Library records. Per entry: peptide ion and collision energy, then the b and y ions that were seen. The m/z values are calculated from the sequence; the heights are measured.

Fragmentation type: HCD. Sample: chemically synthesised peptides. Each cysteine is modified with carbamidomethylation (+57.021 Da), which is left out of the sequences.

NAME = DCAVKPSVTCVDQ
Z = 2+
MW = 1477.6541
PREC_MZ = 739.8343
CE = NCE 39
ProductMz	Int.	ion
147.076	569	y(1)
262.103	400	y(2)
276.065	480	b(2)
347.102	999	b(3)
446.170	250	b(4)
517.253	30	y(9)²⁺
574.265	30	b(5)
671.318	20	b(6)
758.350	40	b(7)
857.419	40	b(8)
905.403	30	y(8)
958.466	40	b(9)
1033.498	20	y(9)
//

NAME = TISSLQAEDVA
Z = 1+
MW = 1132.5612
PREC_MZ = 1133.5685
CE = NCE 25
ProductMz	Int.	ion
215.139	50	b(2)
302.171	50	b(3)
389.203	80	b(4)
502.287	180	b(5)
504.230	20	y(5)
630.346	420	b(6)
632.289	270	y(6)
701.383	440	b(7)
745.373	60	y(7)
830.425	490	b(8)
919.437	100	y(9)
945.452	999	b(9)
1044.521	719	b(10)
//

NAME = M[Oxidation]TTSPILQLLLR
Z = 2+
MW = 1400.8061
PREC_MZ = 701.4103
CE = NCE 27
ProductMz	Int.	ion
175.119	70	y(1)
249.090	300	b(2)
288.203	40	y(2)
350.138	150	b(3)
401.287	40	y(3)
437.170	90	b(4)
483.329	170	y(8)²⁺
514.371	80	y(4)
526.845	30	y(9)²⁺
642.430	110	y(5)
647.307	20	b(6)
755.514	180	y(6)
965.651	999	y(8)
1052.683	789	y(9)
1153.730	210	y(10)
1254.778	30	y(11)
//

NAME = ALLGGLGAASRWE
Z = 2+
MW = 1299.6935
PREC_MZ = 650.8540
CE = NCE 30
ProductMz	Int.	ion
148.060	10	y(1)
185.128	420	b(2)
298.213	100	b(3)
334.140	40	y(2)
355.234	40	b(4)
412.255	180	b(5)
473.741	20	y(9)²⁺
490.241	50	y(3)
502.251	10	y(10)²⁺
525.340	50	b(6)
558.793	90	y(11)²⁺
577.273	150	y(4)
582.361	10	b(7)
648.310	270	y(5)
653.398	10	b(8)
719.347	180	y(6)
776.369	999	y(7)
889.453	180	y(8)
946.474	320	y(9)
967.568	50	b(11)
1003.496	709	y(10)
1116.580	220	y(11)
//

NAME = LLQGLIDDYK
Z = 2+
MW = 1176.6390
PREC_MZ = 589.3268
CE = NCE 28
ProductMz	Int.	ion
147.113	210	y(1)
227.175	480	b(2)
310.176	420	y(2)
355.234	130	b(3)
412.255	100	b(4)
425.203	60	y(3)
476.243	280	y(8)²⁺
532.785	140	y(9)²⁺
540.230	360	y(4)
653.314	350	y(5)
766.398	100	y(6)
823.420	999	y(7)
951.478	819	y(8)
1064.562	170	y(9)
//

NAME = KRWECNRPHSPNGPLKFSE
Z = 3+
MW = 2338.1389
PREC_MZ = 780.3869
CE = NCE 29
ProductMz	Int.	ion
148.060	166	y(1)
382.161	111	y(3)
510.256	166	y(4)
515.754	111	b(7)²⁺
632.809	55	b(9)²⁺
781.873	166	b(12)²⁺
810.384	444	b(13)²⁺
915.452	999	b(15)²⁺
979.500	500	b(16)²⁺
//

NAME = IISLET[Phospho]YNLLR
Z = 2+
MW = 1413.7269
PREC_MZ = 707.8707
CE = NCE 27
ProductMz	Int.	ion
175.119	140	y(1)
227.175	410	b(2)
314.207	210	b(3)
515.330	160	y(4)
594.787	200	y(9)²⁺
651.329	210	y(10)²⁺
678.393	200	y(5)
859.407	130	y(6)
988.450	260	y(7)
1101.534	190	y(8)
1188.566	999	y(9)
//

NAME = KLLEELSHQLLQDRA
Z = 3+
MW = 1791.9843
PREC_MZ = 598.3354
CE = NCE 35
ProductMz	Int.	ion
242.186	375	b(2)
246.156	916	y(2)
355.270	125	b(3)
361.183	291	y(3)
475.769	250	b(8)²⁺
489.242	666	y(4)
490.767	541	y(8)²⁺
534.283	291	y(9)²⁺
539.798	500	b(9)²⁺
590.825	208	y(10)²⁺
596.340	125	b(10)²⁺
602.326	957	y(5)
655.347	250	y(11)²⁺
715.410	957	y(6)
719.868	416	y(12)²⁺
776.410	999	y(13)²⁺
813.472	167	b(7)
832.952	541	y(14)²⁺
843.468	708	y(7)
950.531	208	b(8)
980.527	250	y(8)
1067.559	250	y(9)
//